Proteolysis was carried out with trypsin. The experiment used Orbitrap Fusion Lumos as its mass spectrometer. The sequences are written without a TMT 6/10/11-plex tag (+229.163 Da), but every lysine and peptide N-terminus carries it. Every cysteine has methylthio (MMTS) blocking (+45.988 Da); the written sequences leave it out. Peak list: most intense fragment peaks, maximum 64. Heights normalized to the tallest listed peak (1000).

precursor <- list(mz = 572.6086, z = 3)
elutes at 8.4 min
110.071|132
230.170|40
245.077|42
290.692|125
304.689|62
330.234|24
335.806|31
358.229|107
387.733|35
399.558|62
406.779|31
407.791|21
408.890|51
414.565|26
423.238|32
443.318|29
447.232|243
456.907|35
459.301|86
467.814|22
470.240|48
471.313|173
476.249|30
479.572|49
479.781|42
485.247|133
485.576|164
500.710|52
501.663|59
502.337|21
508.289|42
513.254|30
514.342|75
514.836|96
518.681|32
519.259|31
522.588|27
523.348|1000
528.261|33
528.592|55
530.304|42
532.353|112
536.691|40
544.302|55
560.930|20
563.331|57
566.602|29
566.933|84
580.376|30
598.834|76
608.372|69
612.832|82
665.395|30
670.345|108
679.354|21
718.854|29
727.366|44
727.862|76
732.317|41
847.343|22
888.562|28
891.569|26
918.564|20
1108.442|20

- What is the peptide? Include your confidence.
  QLHGHREHDNED
How sure: firm

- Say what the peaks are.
  b(2)+ 471.313
Imm-H 110.071
b(9)++ 670.345
b(1)+ 358.229
p-NH3+++ 566.933
b(8)++ 612.832
b(10)++ isotope 727.862
b(3)+ 608.372
b(3)++ 304.689
b(7)++ 544.302
b(10)++ 727.366
y(2)-H2O+ 245.077
b(6)++ 479.781
tag ion 230.170
a(3)+ 580.376
b(4)+ 665.395
a(2)+ 443.318
b(10)-NH3++ 718.854
p-H2O+++ 566.602
a(1)+ 330.234
y(9)+ 1108.442

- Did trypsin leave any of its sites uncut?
  1 missed, following R6.

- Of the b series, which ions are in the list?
  b1, b2, b3, b4, b6, b7, b8, b9 and b10.